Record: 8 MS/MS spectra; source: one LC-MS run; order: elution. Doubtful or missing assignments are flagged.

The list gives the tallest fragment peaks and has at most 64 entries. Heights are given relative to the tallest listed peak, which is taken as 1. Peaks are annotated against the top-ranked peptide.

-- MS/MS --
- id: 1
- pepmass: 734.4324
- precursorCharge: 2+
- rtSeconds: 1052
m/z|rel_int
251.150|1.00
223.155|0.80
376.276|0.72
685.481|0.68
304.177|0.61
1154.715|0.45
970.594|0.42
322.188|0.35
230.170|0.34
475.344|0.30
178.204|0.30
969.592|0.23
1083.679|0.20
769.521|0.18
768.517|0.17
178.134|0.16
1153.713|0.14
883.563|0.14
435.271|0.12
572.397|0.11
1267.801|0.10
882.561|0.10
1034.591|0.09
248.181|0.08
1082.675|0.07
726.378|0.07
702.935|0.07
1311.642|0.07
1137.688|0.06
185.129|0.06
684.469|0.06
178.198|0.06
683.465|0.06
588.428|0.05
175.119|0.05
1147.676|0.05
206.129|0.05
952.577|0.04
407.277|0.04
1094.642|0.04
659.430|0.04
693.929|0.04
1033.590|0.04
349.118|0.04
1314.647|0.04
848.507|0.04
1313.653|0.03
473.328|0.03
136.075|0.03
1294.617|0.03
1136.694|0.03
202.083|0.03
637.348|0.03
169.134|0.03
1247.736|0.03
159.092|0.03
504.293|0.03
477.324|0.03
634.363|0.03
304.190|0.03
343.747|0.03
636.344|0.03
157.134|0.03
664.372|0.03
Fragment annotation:
157.13 → internal LA-CO
185.13 → internal LA
202.08 → internal SN
223.16 → a2+
230.17 → whole tag
251.15 → b2+
304.18 → b3-H2O+
322.19 → b3+
349.12 → internal SNM(ox)
376.28 → y1+
407.28 → a4+
435.27 → b4+
475.34 → y2+
504.29 → b5-H2O+
588.43 → y3+
636.34 → b6+
685.48 → y4+
768.52 → y5-CH4SO+
882.56 → y6-CH4SO+
969.59 → y7-CH4SO+
1033.59 → y7+
1082.68 → y8-CH4SO+
1153.71 → y9-CH4SO+
Top candidate: HLAISNM(ox)PLVK(tmt)
Assignment confidence: confident
Intensity explained: 63%
Precursor neutral mass: 1466.850 Da
Residues whose order the peaks leave open: H1-L2, S5-N6

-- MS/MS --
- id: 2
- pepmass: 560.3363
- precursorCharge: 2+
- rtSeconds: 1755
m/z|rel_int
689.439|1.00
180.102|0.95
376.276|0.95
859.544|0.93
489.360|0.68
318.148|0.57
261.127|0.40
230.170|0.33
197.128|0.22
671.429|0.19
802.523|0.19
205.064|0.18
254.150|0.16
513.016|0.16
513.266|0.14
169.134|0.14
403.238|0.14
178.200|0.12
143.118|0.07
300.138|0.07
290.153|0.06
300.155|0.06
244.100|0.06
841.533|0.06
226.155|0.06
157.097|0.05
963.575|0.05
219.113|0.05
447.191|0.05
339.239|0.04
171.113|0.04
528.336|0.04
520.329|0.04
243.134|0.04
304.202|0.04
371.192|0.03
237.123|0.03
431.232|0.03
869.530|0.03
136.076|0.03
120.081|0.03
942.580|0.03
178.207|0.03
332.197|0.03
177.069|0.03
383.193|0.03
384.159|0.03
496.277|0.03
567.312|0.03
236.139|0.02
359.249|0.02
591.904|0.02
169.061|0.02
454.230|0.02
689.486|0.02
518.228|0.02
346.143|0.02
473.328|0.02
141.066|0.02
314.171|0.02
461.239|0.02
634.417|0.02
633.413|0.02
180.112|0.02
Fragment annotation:
143.12 → internal GL-CO
171.11 → internal GL
177.07 → internal M(ox)G-CO
197.13 → b2-CH4SO+
205.06 → internal M(ox)G
230.17 → whole tag
243.13 → internal LE
254.15 → b3-CH4SO+
261.13 → b2+
290.15 → a3+
300.14 → b3-H2O+
300.16 → internal GLE
314.17 → internal LEA
318.15 → b3+
359.25 → y1-NH3+
371.19 → internal GLEA
376.28 → y1+
403.24 → a4+
431.23 → b4+
447.19 → internal M(ox)GLE
489.36 → y2+
496.28 → b5-CH4SO+
528.34 → parent-CH4SO++
567.31 → b6-CH4SO+
671.43 → y4-H2O+
689.44 → y4+
802.52 → y5+
841.53 → y6-H2O+
859.54 → y6+
942.58 → y7-CH4SO+
Top candidate: LM(ox)GLEALK(tmt)
Assignment confidence: confident
Intensity explained: 74%
Precursor neutral mass: 1118.658 Da
Residues whose order the peaks leave open: L1-M2, E5-A6

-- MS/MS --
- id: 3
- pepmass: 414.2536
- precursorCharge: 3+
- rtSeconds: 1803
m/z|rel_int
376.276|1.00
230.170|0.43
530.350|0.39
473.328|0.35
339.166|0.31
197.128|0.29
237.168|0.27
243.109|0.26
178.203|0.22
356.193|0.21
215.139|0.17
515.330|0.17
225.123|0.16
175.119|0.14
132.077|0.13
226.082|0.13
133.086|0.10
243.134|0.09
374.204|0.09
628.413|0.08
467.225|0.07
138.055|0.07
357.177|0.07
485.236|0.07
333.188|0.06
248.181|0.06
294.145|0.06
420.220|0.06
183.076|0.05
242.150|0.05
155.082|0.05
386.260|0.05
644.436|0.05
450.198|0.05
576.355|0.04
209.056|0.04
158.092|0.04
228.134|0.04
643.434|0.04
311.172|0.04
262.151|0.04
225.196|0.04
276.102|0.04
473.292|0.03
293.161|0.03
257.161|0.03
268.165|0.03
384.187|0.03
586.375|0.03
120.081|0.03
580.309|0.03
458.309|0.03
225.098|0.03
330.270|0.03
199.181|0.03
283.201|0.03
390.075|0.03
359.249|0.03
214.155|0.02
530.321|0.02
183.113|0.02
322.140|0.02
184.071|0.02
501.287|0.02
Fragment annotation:
155.08 → internal GP
214.16 → internal QL-CO
215.14 → a2+
225.12 → b2-H2O+
228.13 → internal LN
230.17 → whole tag
237.17 → y2++
242.15 → internal QL
243.11 → internal NQ
243.13 → b2+
268.17 → internal LGP
339.17 → b3-H2O+
356.19 → internal LNQ
357.18 → b3+
359.25 → y1-NH3+
376.28 → y1+
467.23 → b4-H2O+
473.33 → y2+
485.24 → b4+
530.35 → y3+
580.31 → b5-H2O+
643.43 → y4+
Top candidate: ELNQLLGPK(tmt)
Assignment confidence: confident
Intensity explained: 61%
Precursor neutral mass: 1239.739 Da
Residues whose order the peaks leave open: E1-L2

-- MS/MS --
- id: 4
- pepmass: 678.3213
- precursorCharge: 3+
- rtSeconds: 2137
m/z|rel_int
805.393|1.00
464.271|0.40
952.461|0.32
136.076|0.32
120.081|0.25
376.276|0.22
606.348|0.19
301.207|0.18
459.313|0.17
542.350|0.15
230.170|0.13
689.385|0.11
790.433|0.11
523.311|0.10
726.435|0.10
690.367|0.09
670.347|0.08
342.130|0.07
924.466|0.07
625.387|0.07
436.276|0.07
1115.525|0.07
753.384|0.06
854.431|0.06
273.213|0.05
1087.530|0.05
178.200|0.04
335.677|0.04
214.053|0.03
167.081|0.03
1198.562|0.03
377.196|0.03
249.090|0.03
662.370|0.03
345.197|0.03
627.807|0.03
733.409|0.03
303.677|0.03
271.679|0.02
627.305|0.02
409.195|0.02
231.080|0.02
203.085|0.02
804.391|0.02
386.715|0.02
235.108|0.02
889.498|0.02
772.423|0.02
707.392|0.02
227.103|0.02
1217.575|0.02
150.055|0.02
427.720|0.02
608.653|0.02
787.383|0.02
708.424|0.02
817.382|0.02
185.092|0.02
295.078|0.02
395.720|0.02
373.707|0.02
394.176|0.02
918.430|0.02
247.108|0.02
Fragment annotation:
120.08 → imm F
136.08 → imm Y
227.10 → internal PE
230.17 → whole tag
231.08 → internal TM(ox)-H2O
249.09 → internal TM(ox)
273.21 → a1+
295.08 → internal M(diox)M
301.21 → b1+
335.68 → y3++
342.13 → internal PED
376.28 → y1+
377.20 → y4-CH4SO++
409.20 → y4++
436.28 → a2+
464.27 → b2+
662.37 → a4+
670.35 → y3+
690.37 → b4+
753.38 → y4-CH4SO+
787.38 → b5-H2O+
805.39 → b5+
817.38 → y4+
854.43 → y5-CH4SO+
918.43 → y5+
924.47 → a6+
952.46 → b6+
1087.53 → a7+
1115.53 → b7+
1198.56 → b8-H2O+
Top candidate: (tmt)-AYPEDFYTM(ox)M(diox)MK(tmt)
Assignment confidence: tentative
Other candidates: (tmt)-AYPEDFYTM(ox)MM(diox)K(tmt) [doubtful]; (tmt)-AYPEDFYTMM(diox)M(ox)K(tmt) [doubtful]
Localization is not certain.
Precursor neutral mass: 2031.942 Da

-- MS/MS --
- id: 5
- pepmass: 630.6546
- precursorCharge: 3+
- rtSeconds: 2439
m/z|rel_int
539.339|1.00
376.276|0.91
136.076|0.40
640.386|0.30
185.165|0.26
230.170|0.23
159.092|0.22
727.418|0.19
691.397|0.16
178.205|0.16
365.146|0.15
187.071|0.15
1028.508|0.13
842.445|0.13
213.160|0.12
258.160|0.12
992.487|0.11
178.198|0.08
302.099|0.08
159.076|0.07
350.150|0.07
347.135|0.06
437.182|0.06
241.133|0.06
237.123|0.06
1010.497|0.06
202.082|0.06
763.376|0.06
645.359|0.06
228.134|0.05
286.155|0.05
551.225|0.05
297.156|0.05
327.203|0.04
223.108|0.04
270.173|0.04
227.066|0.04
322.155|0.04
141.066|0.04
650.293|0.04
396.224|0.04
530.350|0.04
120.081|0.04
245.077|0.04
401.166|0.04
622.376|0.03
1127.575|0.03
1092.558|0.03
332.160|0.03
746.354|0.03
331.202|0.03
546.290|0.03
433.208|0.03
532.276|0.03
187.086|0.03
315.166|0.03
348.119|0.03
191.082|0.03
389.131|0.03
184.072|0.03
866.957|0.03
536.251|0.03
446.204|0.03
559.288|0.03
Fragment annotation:
136.08 → imm Y
159.08 → internal GE-CO
159.09 → imm W
184.07 → internal NS-H2O
185.17 → a2+
187.07 → internal GE
202.08 → internal NS
213.16 → b2+
227.07 → internal ED-H2O
228.13 → internal LN
230.17 → whole tag
245.08 → internal ED
258.16 → internal WV-CO
270.17 → y2++
286.16 → internal WV
297.16 → internal LNS-H2O
302.10 → internal GED
315.17 → internal LNS
322.16 → internal YW-CO
327.20 → b3+
347.14 → internal NSY-H2O
350.15 → internal YW
365.15 → internal NSY
376.28 → y1+
389.13 → internal GEDS
396.22 → b4-H2O+
401.17 → internal VGED
437.18 → internal SYW
536.25 → internal SYWV
539.34 → y2+
551.23 → internal NSYW
559.29 → b5-H2O+
622.38 → y3-H2O+
640.39 → y3+
727.42 → y4+
746.35 → b6-NH3+
763.38 → b6+
842.45 → y5+
1010.50 → y7-H2O+
1028.51 → y7+
1127.58 → y8+
Top candidate: VLNSYWVGEDSTYK(tmt)
Assignment confidence: confident
Intensity explained: 82%
Precursor neutral mass: 1888.942 Da
Residues whose order the peaks leave open: V1-L2, S4-W6, G8-E9

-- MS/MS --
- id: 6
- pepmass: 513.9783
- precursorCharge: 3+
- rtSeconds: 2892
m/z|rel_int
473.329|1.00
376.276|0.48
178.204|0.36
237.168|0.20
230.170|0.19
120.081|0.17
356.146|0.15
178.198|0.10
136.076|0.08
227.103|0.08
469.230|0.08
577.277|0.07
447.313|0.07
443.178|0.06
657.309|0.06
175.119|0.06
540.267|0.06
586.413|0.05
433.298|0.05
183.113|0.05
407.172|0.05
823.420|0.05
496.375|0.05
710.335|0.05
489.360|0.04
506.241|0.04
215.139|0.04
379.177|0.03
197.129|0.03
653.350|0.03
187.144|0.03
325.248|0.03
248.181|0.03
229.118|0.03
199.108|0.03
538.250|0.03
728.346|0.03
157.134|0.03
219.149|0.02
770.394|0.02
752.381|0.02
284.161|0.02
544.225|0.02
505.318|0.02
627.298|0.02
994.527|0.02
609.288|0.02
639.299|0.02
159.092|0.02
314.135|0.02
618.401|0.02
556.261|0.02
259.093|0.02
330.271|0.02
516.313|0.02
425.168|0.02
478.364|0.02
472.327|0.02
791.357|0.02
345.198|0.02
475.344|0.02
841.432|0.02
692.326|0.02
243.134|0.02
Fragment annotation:
187.14 → a2+
197.13 → b2-H2O+
199.11 → internal PE-CO
215.14 → b2+
227.10 → internal PE
230.17 → whole tag
237.17 → y2++
243.13 → internal EI
259.09 → internal EE
284.16 → b3-H2O+
314.14 → internal SPE
356.15 → internal PEE
376.28 → y1+
443.18 → internal SPEE
469.23 → internal PEEI
473.33 → y2+
540.27 → internal PEEIA
586.41 → y3+
639.30 → b6-H2O+
653.35 → internal PEEIAL
657.31 → b6+
752.38 → b7-H2O+
770.39 → b7+
823.42 → b8-H2O+
841.43 → b8+
Top candidate: LTSPEEIALLPK(tmt)
Assignment confidence: confident
Intensity explained: 61%
Precursor neutral mass: 1538.913 Da
Residues whose order the peaks leave open: L1-T2, S3-E6

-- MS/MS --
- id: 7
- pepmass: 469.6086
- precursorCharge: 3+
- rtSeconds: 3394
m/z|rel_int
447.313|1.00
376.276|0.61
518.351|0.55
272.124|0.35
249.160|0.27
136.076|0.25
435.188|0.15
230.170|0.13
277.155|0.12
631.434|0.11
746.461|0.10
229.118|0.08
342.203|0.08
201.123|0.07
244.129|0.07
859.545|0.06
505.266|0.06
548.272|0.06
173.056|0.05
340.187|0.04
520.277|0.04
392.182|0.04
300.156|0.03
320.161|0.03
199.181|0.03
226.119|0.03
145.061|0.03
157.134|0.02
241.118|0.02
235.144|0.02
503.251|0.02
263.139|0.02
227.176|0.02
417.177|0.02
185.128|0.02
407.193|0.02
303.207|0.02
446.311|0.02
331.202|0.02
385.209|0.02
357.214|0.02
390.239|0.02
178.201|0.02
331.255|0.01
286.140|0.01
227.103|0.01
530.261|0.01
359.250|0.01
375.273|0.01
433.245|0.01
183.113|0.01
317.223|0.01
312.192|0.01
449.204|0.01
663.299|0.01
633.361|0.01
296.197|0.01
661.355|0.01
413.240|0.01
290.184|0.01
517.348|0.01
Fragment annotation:
136.08 → imm Y
145.06 → a2+
157.13 → internal LA-CO
173.06 → b2+
185.13 → internal LA
199.18 → internal IL-CO
201.12 → internal LD-CO
227.18 → internal IL
229.12 → internal LD
230.17 → whole tag
235.14 → internal VY-CO
244.13 → a3+
249.16 → internal YI-CO
263.14 → internal VY
272.12 → b3+
277.16 → internal YI
300.16 → internal DLA
320.16 → internal GVY
342.20 → internal ILD
359.25 → y1-NH3+
376.28 → y1+
390.24 → internal YIL
407.19 → a4+
413.24 → internal LDLA
417.18 → b4-H2O+
433.25 → internal GVYI
435.19 → b4+
447.31 → y2+
505.27 → internal YILD
518.35 → y3+
520.28 → a5+
530.26 → b5-H2O+
548.27 → b5+
631.43 → y4+
633.36 → a6+
661.36 → b6+
746.46 → y5+
859.55 → y6+
Top candidate: DGVYILDLAAK(tmt)
Assignment confidence: confident
Intensity explained: 92%
Precursor neutral mass: 1405.804 Da
Residues whose order the peaks leave open: D1-G2

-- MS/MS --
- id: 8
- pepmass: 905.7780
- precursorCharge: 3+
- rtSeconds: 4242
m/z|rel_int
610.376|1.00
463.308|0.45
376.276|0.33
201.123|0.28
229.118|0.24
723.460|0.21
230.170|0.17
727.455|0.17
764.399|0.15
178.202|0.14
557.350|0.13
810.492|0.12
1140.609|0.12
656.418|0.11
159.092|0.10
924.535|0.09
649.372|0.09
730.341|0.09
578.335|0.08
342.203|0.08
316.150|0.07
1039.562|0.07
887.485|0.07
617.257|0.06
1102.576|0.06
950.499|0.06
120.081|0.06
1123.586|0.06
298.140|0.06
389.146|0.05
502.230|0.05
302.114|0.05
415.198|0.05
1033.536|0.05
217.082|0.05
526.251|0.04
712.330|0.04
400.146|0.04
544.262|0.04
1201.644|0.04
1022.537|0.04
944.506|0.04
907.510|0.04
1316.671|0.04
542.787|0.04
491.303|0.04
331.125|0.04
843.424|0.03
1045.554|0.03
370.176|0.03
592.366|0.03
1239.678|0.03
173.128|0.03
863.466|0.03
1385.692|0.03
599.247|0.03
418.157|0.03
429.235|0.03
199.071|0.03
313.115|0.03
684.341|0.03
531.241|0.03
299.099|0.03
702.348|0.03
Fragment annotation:
120.08 → imm F
159.09 → imm W
199.07 → internal SE-H2O
201.12 → a2+
217.08 → internal SE
229.12 → b2+
230.17 → whole tag
298.14 → internal LSD-H2O
302.11 → internal DW
313.12 → internal TDN-H2O
316.15 → internal LSD
331.13 → internal TDN
342.20 → b3+
376.28 → y1+
389.15 → internal SDW
415.20 → internal DWL
418.16 → internal TDNS
429.24 → b4+
463.31 → y2+
502.23 → internal LSDW
526.25 → b5-H2O+
544.26 → b5+
592.37 → y3-H2O+
610.38 → y3+
702.35 → a6+
712.33 → b6-H2O+
723.46 → y4+
730.34 → b6+
810.49 → y5+
843.42 → b7+
907.51 → y6-NH3+
924.54 → y6+
1022.54 → y7-NH3+
1039.56 → y7+
1123.59 → y8-NH3+
1140.61 → y8+
1239.68 → y9+
Top candidate: DLLSDWLDSTGGSEVTDNSIFSK(tmt)
Assignment confidence: confident
Intensity explained: 72%
Precursor neutral mass: 2714.312 Da
Residues whose order the peaks leave open: D1-L2, D8-E14

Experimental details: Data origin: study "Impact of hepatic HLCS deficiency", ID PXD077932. The material is from Mus musculus. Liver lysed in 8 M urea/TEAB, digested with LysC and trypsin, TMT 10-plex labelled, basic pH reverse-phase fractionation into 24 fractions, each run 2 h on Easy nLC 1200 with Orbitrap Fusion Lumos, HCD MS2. Sample details: run type: fraction series; material: liver; genotype: Hlcs floxed; time: 24 h fasted; tmt mix: eGFP-injected control and iCre-injected Hlcs liver knockout; fraction: 1. Digestion enzyme: trypsin. Spectra were acquired by HCD fragmentation; the instrument was Orbitrap Fusion Lumos.